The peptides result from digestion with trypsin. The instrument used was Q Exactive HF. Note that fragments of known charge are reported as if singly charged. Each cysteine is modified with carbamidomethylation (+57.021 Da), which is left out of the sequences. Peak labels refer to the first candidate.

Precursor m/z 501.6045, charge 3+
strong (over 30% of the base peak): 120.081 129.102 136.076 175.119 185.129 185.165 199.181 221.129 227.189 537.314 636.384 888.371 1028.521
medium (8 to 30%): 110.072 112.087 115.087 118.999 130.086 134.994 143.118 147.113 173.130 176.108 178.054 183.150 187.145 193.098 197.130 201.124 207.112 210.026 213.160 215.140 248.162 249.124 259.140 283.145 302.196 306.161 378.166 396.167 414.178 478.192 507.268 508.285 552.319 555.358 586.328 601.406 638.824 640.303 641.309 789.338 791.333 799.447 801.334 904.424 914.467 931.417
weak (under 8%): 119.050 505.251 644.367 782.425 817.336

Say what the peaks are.
112.09 (imm R-NH3), 120.08 (imm F), 129.10 (y1-H2O), 130.09 (y1-NH3), 136.08 (imm Y), 147.11 (y1), 199.18 (a2), 378.17 (int DYV), 478.19 (int TFND), 537.31 (y4), 636.38 (y5), 638.82 (y10++), 782.43 (y6-NH3), 799.45 (y6), 914.47 (y7), 1028.52 (y8)

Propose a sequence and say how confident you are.
LITFNDYVSFRK
Match probability: 99%